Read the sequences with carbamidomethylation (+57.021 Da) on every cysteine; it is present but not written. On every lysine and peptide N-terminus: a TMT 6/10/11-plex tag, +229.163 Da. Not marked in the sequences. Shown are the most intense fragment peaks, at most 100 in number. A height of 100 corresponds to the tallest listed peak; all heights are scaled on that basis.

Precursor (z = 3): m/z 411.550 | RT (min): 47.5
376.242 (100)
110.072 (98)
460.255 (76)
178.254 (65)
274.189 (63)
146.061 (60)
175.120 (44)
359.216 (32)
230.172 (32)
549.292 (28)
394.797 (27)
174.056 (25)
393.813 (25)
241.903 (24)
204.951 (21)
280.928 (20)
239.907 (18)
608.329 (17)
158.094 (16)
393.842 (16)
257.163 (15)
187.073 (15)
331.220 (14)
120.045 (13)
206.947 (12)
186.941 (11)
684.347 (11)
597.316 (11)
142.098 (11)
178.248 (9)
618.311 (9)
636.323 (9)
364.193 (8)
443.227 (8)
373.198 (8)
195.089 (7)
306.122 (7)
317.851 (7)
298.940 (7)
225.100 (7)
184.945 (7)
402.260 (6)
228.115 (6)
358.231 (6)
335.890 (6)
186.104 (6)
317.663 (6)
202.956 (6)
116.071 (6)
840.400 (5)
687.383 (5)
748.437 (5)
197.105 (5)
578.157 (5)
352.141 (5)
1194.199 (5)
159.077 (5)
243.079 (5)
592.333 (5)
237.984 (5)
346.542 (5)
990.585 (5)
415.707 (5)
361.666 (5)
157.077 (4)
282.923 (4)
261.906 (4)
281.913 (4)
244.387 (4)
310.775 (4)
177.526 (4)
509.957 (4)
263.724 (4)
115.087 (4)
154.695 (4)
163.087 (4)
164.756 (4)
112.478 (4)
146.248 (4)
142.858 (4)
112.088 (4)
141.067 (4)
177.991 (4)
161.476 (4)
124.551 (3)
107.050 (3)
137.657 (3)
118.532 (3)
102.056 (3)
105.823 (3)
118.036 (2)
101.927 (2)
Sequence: EW(kyn)SHGEVR
ID confidence: 90%
Modifications: oxidation to kynurenine on W2
Elemental formula: C50[13C]4H82N15[15N]O17
Calculated mass: 1231.6148 Da
Explained intensity: 40%
Bond coverage: 7 of 7
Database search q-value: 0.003
From protein: DNA-directed RNA polymerase subunit beta' (rpoC, Q250N9)
Residues: 28-35
Protein's organism: Desulfitobacterium hafniense
Neutral mass: 1231.628 Da
Order not fixed by the main ion series: none
Annotated peaks: {"y1": 175.120, "y2": 274.189, "y4": 460.255, "y5": 597.316, "y6": 684.347, "b1": 359.216, "b2": 549.292, "b3": 636.323, "b5(2+)": 415.707, "y1-NH3": 158.094, "y2-NH3": 257.163, "y4-NH3": 443.227, "b3-H2O": 618.311, "a1": 331.220, "a3": 608.329, "immonium E": 102.056, "immonium H": 110.072, "immonium R-NH3": 112.088, "tag ion": 230.172}

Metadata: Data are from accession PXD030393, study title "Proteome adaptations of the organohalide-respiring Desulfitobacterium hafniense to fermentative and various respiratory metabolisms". The sample originates from Desulfitobacterium hafniense DCB-2. Experimental condition: strain: DCB-2; material: cells; extract: OFF-Gel peptide fraction; fraction: 03. The proteins were cleaved with trypsin. Spectra from Orbitrap Fusion Lumos, fragmentation method HCD.